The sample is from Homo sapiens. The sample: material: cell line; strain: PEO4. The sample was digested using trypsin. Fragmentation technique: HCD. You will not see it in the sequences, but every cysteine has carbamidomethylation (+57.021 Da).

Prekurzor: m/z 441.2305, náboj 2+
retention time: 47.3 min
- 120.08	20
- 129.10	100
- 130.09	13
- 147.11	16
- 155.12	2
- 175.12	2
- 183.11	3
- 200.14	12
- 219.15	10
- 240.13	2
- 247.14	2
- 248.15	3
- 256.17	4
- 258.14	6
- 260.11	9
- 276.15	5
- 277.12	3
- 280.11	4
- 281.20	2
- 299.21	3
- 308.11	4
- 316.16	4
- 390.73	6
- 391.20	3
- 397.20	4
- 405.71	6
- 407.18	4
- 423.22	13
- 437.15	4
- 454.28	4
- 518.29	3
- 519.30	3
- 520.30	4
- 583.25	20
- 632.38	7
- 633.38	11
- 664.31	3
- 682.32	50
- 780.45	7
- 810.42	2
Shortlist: {"AKVCFEK": "99%"}
Mods: only the fixed ones
Formula: C39H64N10O11S
Theoretical neutral mass: 880.4477 Da
Error: -1.4 ppm
Intensity explained: 80%
Backbone bonds with an ion: 6 of 6
Neutral mass: 880.446 Da
Order not fixed by the main ion series: none
Labelled peaks:
- 120.08: Imm-F
- 129.10: y1-18
- 130.09: y1-17
- 147.11: y1
- 183.11: b2-17
- 200.14: b2
- 258.14: y2-18
- 260.11: int(VC)
- 276.15: y2
- 277.12: int(FE)
- 280.11: int(CF-28)
- 281.20: b3-18
- 299.21: b3
- 308.11: int(CF)
- 397.20: y6-17^2+
- 405.71: y6^2+
- 407.18: int(VCF)
- 423.22: y3
- 437.15: int(CFE)
- 583.25: y4
- 664.31: y5-18
- 682.32: y5
- 810.42: y6